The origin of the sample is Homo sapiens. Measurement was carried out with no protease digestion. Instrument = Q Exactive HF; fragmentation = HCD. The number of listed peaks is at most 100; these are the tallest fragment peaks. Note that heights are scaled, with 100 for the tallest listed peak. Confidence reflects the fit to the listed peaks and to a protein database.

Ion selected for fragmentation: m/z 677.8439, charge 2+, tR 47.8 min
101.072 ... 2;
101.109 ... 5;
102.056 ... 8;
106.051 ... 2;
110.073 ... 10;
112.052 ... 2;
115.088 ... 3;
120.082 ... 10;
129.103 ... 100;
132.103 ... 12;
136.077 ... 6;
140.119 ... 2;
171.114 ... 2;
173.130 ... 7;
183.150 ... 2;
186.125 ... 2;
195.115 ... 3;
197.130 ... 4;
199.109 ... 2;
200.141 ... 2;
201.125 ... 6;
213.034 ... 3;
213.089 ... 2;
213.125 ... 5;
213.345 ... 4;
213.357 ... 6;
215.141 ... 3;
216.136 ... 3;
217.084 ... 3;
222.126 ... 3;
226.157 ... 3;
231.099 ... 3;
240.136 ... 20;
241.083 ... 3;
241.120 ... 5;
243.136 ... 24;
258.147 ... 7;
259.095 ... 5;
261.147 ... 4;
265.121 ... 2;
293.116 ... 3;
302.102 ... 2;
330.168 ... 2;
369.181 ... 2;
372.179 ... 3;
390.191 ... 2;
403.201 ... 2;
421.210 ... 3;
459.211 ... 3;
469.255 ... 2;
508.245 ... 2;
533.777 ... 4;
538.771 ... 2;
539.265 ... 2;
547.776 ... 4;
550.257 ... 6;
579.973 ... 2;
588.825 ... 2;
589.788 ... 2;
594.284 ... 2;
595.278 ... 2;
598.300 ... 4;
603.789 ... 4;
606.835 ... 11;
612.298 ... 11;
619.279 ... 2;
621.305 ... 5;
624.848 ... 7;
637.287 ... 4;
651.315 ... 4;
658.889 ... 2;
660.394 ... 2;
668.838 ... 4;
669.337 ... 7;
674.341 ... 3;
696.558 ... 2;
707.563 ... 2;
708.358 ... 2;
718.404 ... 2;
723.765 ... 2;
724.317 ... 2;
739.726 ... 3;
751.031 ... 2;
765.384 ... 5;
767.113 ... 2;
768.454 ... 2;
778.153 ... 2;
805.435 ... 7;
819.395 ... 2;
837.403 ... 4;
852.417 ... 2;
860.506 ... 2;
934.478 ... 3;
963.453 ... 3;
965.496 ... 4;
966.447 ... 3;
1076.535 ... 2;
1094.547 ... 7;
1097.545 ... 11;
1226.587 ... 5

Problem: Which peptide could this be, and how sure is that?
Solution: KEYESKSLEEL (strong, 90%)

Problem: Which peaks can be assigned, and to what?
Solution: 101.109 a1, 102.056 imm. E, 132.103 y1, 136.077 imm. Y, 240.136 b2-H2O, 241.120 b2-NH3, 243.136 y2-H2O, 258.147 b2, 261.147 y2, 330.168 int SLE, 372.179 y3-H2O, 390.191 y3, 403.201 b3-H2O, 421.210 b3, 459.211 int SLEE, 508.245 int YESK, 538.771 b9-H2O++, 539.265 b9-NH3++, 547.776 b9++, 550.257 b4, 603.789 b10-NH3++, 612.298 b10++, 619.279 b5-H2O, 637.287 b5, 668.838 precursor-H2O++, 669.337 precursor-NH3++, 718.404 y6, 765.384 b6, 805.435 y7, 852.417 b7, 934.478 y8, 965.496 b8, 1076.535 b9-H2O, 1094.547 b9, 1097.545 y9, 1226.587 y10

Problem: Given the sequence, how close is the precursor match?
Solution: The error is +5.1 ppm, given a calculated m/z of 677.8405.